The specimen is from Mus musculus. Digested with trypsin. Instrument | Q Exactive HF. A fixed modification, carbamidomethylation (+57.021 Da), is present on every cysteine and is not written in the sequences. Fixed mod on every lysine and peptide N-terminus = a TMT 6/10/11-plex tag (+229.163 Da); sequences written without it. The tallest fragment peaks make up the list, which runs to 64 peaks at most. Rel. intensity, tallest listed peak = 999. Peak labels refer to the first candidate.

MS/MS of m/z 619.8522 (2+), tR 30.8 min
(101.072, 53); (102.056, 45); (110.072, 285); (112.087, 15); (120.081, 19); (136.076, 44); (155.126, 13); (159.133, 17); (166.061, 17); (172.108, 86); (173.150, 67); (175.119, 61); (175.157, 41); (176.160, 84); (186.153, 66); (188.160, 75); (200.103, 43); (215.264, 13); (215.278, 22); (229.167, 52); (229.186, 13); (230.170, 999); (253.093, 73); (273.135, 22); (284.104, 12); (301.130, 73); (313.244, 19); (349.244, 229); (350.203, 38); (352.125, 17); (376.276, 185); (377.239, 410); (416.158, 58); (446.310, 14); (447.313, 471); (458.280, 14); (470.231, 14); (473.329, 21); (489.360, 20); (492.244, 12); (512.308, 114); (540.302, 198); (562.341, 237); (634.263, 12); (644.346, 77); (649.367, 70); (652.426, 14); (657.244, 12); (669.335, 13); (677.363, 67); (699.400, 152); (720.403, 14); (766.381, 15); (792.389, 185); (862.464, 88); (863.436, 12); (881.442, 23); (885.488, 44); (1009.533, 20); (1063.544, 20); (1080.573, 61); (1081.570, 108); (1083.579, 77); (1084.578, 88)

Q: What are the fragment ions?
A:
376.276 y1 +K
447.313 y2 +A
562.341 y3 +D
720.403 y5 +SA
677.363 b5
792.389 b6 +D
863.436 b7 +A
230.170 intact tag

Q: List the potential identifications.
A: TTSSADAK [0.90]

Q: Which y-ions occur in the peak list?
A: y1, y2, y3 and y5.